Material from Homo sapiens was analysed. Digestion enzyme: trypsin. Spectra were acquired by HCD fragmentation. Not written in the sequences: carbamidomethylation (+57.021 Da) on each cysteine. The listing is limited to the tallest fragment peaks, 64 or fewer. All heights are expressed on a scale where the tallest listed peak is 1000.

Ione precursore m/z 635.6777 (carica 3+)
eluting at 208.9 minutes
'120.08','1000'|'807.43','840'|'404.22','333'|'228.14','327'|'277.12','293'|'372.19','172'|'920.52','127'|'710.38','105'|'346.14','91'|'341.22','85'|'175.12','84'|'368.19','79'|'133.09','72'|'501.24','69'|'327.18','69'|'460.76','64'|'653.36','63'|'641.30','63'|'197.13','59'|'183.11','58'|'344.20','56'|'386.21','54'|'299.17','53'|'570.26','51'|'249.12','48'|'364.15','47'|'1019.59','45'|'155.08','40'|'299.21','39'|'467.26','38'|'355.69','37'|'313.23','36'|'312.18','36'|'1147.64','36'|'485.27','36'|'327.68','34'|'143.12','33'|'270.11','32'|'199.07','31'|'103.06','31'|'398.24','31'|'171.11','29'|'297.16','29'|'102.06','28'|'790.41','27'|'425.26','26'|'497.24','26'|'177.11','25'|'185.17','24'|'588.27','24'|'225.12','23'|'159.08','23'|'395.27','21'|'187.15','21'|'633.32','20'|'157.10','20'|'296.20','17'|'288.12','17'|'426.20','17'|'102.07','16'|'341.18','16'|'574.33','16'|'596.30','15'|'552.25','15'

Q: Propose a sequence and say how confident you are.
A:
1) [-17.0265]-QLFESAVGAVLPGPMLHR	0.99

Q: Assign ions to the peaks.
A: 175.12 y1, 312.18 y2, 425.26 y3, 653.36 y5, 710.38 y6, 355.69 y6^2+, 807.43 y7, 404.22 y7^2+, 920.52 y8, 460.76 y8^2+, 1019.59 y9, 1147.64 y11, 574.33 y11^2+, 225.12 b2, 372.19 b3, 501.24 b4, 588.27 b5, 790.41 y7-NH3, 570.26 b5-H2O, 641.30 b6-H2O, 197.13 a2, 344.20 a3, 143.12 internal-AV-CO, 155.08 internal-PG, 157.10 internal-VG, 159.08 internal-SA, 171.11 internal-AV, 228.14 internal-AVG, 249.12 internal-FE-CO, 270.11 internal-ESA-H2O, 277.12 internal-FE, 288.12 internal-ESA, 299.17 internal-AVGA, 341.22 internal-GAVL, 346.14 internal-FES-H2O, 364.15 internal-FES, 633.32 internal-PGPMLH, 102.06 imm(E), 120.08 imm(F)

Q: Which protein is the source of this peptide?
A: Glycerate kinase (GLYCTK, Q8IVS8), residues 40 to 57.

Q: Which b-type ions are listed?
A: b2, b3, b4 and b5.

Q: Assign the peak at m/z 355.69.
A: mz=355.69; ion=y6^2+; description=the last 6 residues (GPMLHR), charge 2+